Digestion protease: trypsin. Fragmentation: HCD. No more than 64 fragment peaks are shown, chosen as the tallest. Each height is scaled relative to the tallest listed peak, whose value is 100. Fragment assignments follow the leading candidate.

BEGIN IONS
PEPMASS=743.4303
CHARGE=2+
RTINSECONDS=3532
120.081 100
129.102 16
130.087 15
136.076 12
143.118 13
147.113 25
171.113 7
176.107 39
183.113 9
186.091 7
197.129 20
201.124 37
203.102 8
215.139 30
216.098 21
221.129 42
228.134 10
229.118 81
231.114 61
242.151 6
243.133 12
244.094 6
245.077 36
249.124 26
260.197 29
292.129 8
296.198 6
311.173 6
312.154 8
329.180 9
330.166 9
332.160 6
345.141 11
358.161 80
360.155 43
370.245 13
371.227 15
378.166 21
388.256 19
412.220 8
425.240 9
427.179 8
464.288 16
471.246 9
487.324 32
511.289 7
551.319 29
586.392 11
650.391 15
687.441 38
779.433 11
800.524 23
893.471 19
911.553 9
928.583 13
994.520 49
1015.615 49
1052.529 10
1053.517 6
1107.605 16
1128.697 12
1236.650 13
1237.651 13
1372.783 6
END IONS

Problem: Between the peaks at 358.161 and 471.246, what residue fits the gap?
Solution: Peak-to-peak difference 113.085; matches leucine or isoleucine (L/I), residue mass 113.084.

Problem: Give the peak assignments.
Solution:
mz,ion
147.113,y1+
260.197,y2+
388.256,y3+
487.324,y4+
586.392,y5+
687.441,y6+
800.524,y7+
928.583,y8+
1015.615,y9+
1128.697,y10+
229.118,b2+
358.161,b3+
471.246,b4+
129.102,y1-H2O+
130.087,y1-NH3+
370.245,y3-H2O+
371.227,y3-NH3+
911.553,y8-NH3+
201.124,a2+
330.166,a3+
311.173,LSQ-H2O internal
329.180,LSQ internal

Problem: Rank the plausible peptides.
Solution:
* IDELSQLTVVQLK - 99%
Looks chimeric with: FTEITNEVSGFIK, charge 2, m/z 742.89; its peaks: b2+ 249.124, b3+ 378.166, y4+ 464.288, y5+ 551.319, y6+ 650.391, y7+ 779.433, y8+ 893.471, y9+ 994.520, y10+ 1107.605, y11+ 1236.650